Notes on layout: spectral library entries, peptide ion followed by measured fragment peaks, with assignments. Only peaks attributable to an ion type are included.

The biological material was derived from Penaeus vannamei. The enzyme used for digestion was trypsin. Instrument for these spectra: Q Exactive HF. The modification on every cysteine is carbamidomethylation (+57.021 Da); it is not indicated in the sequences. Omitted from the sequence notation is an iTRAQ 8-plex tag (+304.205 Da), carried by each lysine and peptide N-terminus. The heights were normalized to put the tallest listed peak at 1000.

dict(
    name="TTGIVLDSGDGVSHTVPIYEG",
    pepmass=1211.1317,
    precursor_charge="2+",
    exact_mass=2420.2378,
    mass_to_charge=np.array([863.948, 578.282, 110.072, 872.954, 913.482, 211.144, 776.481, 1004.590, 183.149, 293.113, 368.145, 677.406, 813.427, 406.256, 822.429, 564.327, 1419.764, 1263.670, 503.252, 374.209, 889.562, 649.417, 1506.797]),
    i=np.array([1000, 680, 583, 515, 480, 466, 442, 436, 370, 356, 336, 334, 290, 261, 259, 234, 234, 233, 224, 211, 196, 166, 160]),
    ion=["b15-H2O(2+)", "y5", "immonium H", "b15(2+)", "b16-H2O(2+)", "int(PI)", "b5", "b7", "int(PI-CO)", "int(YE)", "y3", "b4", "b14-H2O(2+)", "b1", "b14(2+)", "b3", "b12", "b10", "int(PIYE)", "int(PIY)", "b6", "a4", "b13"]
)
Match probability: 0.99